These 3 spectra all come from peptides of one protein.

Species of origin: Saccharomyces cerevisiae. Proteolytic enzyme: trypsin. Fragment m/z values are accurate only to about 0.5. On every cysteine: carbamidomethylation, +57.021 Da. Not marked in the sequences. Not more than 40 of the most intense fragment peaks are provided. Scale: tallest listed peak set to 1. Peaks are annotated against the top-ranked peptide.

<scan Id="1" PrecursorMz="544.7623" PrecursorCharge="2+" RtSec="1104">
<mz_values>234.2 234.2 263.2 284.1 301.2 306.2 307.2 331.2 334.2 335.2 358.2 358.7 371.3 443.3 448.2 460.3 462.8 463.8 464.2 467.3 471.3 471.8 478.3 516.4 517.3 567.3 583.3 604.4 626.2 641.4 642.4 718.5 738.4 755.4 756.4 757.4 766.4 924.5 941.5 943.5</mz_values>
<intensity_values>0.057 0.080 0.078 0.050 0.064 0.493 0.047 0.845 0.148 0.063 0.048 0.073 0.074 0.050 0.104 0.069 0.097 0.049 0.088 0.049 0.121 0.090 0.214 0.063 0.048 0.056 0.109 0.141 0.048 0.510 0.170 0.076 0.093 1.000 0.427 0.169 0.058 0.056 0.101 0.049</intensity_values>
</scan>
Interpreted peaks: y_2 = 234.2 | y_3 = 331.2 | y_4 = 478.3 | y_5 = 641.4 | y_6 = 755.4 | y_7 = 941.5 | y_7++ = 471.3 | b_2 = 334.2 | b_3 = 448.2 | y_4-H2O = 460.3 | y_6-NH3 = 738.4 | a_2 = 306.2 | a_4 = 583.3 | y_5 13C = 642.4 | y_6 13C = 756.4
Potential peptides:
1. FWNYFPSK, probability 0.99

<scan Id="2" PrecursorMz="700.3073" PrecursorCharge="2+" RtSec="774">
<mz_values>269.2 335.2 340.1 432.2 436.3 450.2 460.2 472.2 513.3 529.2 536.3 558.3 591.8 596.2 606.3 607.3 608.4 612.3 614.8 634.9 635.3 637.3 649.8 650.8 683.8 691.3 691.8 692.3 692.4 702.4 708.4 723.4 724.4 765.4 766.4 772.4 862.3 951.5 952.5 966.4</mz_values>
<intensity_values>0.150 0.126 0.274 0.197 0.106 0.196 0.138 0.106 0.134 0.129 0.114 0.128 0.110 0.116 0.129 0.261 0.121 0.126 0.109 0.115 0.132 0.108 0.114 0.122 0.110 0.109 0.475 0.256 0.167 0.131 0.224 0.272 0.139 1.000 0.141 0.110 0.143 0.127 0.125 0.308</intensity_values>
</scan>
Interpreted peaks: y_4 = 536.3 | y_6 = 708.4 | y_7 = 765.4 | y_8 = 951.5 | y_10++ = 614.8 | b_3 = 335.2 | b_5 = 635.3 | b_6 = 692.3 | b_4-NH3 = 432.2 | a_5 = 607.3 | y_7 13C = 766.4
Potential peptides:
1. GNYNWGGDTYPR, probability 0.99

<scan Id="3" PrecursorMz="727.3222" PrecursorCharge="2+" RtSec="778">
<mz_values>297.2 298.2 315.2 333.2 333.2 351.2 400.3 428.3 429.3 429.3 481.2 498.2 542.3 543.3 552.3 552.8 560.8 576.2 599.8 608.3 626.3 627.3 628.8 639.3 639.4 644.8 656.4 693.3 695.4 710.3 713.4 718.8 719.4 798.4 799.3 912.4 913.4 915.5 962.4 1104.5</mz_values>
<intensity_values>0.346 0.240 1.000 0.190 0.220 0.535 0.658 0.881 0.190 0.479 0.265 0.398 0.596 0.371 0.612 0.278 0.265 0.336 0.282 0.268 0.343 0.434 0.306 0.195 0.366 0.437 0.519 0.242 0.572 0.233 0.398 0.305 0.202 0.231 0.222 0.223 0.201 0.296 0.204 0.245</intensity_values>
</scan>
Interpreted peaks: y_3 = 351.2 | y_4 = 498.2 | y_5 = 626.3 | y_7 = 798.4 | y_8 = 912.4 | b_3 = 315.2 | b_4 = 428.3 | b_5 = 542.3 | b_6 = 656.4 | b_7 = 713.4 | y_3-H2O = 333.2 | y_4-NH3 = 481.2 | y_5-H2O = 608.3 | b_3-H2O = 297.2 | b_6-NH3 = 639.4 | b_7-H2O = 695.4 | a_4 = 400.3 | b_4 13C = 429.3
Potential peptides:
1. LSNINNGDQM[Oxidation]QGF, probability 0.99

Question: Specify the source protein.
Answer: Ribonuclease T2-like (RNY1, Q02933).

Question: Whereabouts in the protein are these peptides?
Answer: FWNYFPSK (59-66), LSNINNGDQMQGF (309-321), GNYNWGGDTYPR (395-406).

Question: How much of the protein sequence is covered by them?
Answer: Of the 434 residues in the protein, the peptides cover 33, or 8%.